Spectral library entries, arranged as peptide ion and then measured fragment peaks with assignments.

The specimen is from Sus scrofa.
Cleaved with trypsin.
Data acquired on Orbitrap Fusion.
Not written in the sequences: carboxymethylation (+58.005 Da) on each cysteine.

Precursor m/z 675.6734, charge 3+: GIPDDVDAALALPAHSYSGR
173.479 100
173.498 13
173.507 4
213.086 7 internal PD
294.145 4
328.114 16 internal PDD
353.667 7 y6^2+
399.187 11
427.182 9 internal PDDV
434.706 4
437.712 27 y8^2+
442.229 5
494.255 8 y9^2+
529.774 5 y10^2+
542.209 10 internal PDDVD
569.269 8 y5
586.315 6 y11^2+
618.972 52 y18^3+
621.835 6 y12^2+
623.553 6
657.347 5 y13^2+
684.284 11
706.330 7 y6
714.866 15 y14^2+
764.906 4
777.365 5 y7
797.369 9
821.915 8 y16^2+
822.416 9 y16^2+ 13C
868.405 16
874.418 79 y8
879.427 10 y17^2+
879.929 12 y17^2+ 13C
927.953 12 y18^2+
928.455 17 y18^2+ 13C
981.492 5
987.502 15 y9
1058.538 17 y10
1171.627 7 y11
1242.659 5 y12
Confidence: secure, 99%

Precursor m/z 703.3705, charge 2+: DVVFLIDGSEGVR
173.499 2
175.121 9 y1
187.110 38 a2
199.183 3
215.105 60 b2
219.151 10 internal VF-28
233.167 9 internal FL-28
247.147 15 internal VF
261.163 9 internal FL
269.153 6
314.175 60 b3
328.190 2
331.213 13 y3
342.206 2 internal LID
360.232 5 internal VFL
362.175 3
376.191 5
382.238 2
433.249 3 a4
447.266 3
460.257 3 y4
461.245 24 b4
475.260 8
489.277 3 internal FLID
529.307 2
546.336 5 a5
547.290 5 y5
574.330 10 b5
604.312 71 y6
701.331 3 y7-18
719.340 79 y7
814.417 3 y8-18
815.408 2
832.425 100 y8
927.503 2 y9-18
945.509 65 y9
955.511 2
1074.560 2 y10-18
1092.578 64 y10
1191.648 11 y11
Confidence: secure, 99%

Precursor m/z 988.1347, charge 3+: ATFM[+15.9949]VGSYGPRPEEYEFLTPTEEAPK
173.474 22
214.088 20
244.168 52 y2
295.115 20 internal FM[+15.9949]
302.153 31 b3-18
315.207 17 y3
320.164 11 b3
406.146 9
444.251 14 y4
449.189 12 b4-18
457.197 13 internal PTEE
467.201 25 b4
502.273 12 b5-64
528.237 20 internal PTEEA
538.275 9 a5
566.269 9 b5
771.398 84 y7
773.385 11
872.445 52 y8
958.436 9
967.146 14
985.526 25 y9
1016.994 14
1017.508 17
1045.519 33 y18^2+
1127.051 15 y19^2+
1127.554 28 y19^2+ 13C
1132.603 20 y10
1170.568 18 y20^2+
1171.069 29 y20^2+ 13C
1190.071 10 y21-18^2+
1199.079 100 y21^2+
1240.121 10
1248.613 35 y22^2+
1249.118 64 y22^2+ 13C
1265.564 17
1290.134 10
1322.634 20
1364.645 14
1626.766 14
Confidence: secure, 99%

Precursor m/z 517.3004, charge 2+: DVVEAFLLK
120.082 14 immonium F
127.088 6
129.103 8 y1-18
130.087 4 y1-17
136.077 5
142.088 7
143.119 3
144.103 5
147.114 11 y1
169.099 6
173.476 12
175.121 9
187.110 100 a2
187.129 5
201.126 9 internal VE-28
215.105 31 b2
219.116 4 internal AF
229.121 8 internal VE
260.200 13 y2
261.162 5 internal FL
300.159 10 internal VEA
332.201 8 internal AFL
348.161 12 internal EAF
373.287 6 y3
378.732 3
435.230 4
447.224 5
461.246 10 internal EAFL
482.574 3
510.263 3
520.359 7 y4
532.320 3
560.314 4
574.336 3
591.396 18 y5
640.689 3
650.675 3
702.427 3 y6-18
720.441 29 y6
819.512 35 y7
Confidence: secure, 99%